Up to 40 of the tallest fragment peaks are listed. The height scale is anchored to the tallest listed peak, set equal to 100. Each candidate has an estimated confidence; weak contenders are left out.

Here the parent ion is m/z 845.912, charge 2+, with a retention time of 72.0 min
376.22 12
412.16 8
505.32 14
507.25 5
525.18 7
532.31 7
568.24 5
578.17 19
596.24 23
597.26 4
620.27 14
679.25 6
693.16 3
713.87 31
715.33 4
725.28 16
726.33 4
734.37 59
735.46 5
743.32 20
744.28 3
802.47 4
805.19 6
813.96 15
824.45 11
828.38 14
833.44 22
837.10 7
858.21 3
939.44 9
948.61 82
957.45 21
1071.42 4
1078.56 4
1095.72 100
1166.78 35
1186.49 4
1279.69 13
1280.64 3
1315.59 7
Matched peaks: 376.22 is y1 | 505.32 is y2 | 620.27 is y3 | 734.37 is y4 | 833.44 is y5 | 948.61 is y6 | 1095.72 is y7 | 1166.78 is y8 | 1279.69 is y9 | 713.87 is y10^2 | 412.16 is b3 | 525.18 is b4 | 596.24 is b5 | 743.32 is b6 | 957.45 is b8 | 1071.42 is b9 | 1186.49 is b10 | 1315.59 is b11 | 1078.56 is y7-NH3 | 507.25 is b4-H2O | 578.17 is b5-H2O | 725.28 is b6-H2O | 939.44 is b8-H2O | 568.24 is a5 | 715.33 is a6 | 837.10 is prec-H2O^2 | 597.26 is b5 13C | 735.46 is y4 13C | 744.28 is b6 13C | 1280.64 is y9 13C
Matches: {"TYM[Oxidation]LAFDVNDEK[TMT6plex]": "very high"}
Matched intensity: 88%; Bonds covered: 10 of 11; Protein match: Alpha-1-acid glycoprotein 1 (ORM1, P02763); Species: Homo sapiens; Order not fixed by the main ion series: T1-Y2

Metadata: The sample was sourced from Homo sapiens. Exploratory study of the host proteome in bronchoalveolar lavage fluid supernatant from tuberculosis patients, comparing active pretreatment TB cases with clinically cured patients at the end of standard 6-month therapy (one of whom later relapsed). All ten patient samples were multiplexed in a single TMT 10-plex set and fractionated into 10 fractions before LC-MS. Conditions of this sample: material: bronchoalveolar lavage fluid supernatant; mixed groups: active TB pretreatment and end of treatment in one TMT set; extract: albumin and IgG depleted, C18 StageTip fractionated peptides; fraction: fraction 3. Digestion of the proteins employed trypsin. MS/MS on Orbitrap Fusion Lumos, fragmentation by CID. Expect fragment mass errors of up to 0.5 m/z.